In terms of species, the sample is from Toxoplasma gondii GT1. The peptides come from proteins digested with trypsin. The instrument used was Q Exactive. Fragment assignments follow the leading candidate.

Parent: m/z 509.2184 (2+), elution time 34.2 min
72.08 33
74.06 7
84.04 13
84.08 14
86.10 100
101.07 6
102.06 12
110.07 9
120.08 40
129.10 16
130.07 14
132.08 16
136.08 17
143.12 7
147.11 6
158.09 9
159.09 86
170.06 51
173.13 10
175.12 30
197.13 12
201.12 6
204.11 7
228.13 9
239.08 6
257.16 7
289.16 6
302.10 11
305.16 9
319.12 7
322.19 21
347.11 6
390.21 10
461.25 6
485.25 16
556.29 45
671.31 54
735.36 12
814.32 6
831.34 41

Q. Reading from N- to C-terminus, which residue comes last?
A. Arginine, R.

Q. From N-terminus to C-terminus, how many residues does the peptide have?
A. 7 residues long.

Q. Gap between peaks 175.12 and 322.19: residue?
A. It works out to 147.07, which fits phenylalanine (F) (residue mass 147.07).

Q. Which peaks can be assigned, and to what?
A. y1 +R at 175.12, y2 +F at 322.19, y3 +Y at 485.25, y4 +A at 556.29, y5 +D at 671.31, y6 +C(cam) at 831.34, y1-NH3 at 158.09, y2-NH3 at 305.16, y6-NH3 at 814.32, imm(F) at 120.08, imm(Y) at 136.08, imm(W) at 159.09

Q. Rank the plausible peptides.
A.
1. WC(cam)DAYFR: very strong, 99%

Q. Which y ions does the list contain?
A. y1, y2, y3, y4, y5 and y6.

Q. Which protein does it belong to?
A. coproporphyrinogen oxidase (TGGT1_223020, S7UL33), residues 205 to 211.

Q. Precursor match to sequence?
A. Theoretical m/z 509.2160; mass error +4.7 ppm.

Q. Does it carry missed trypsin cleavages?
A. No site was missed.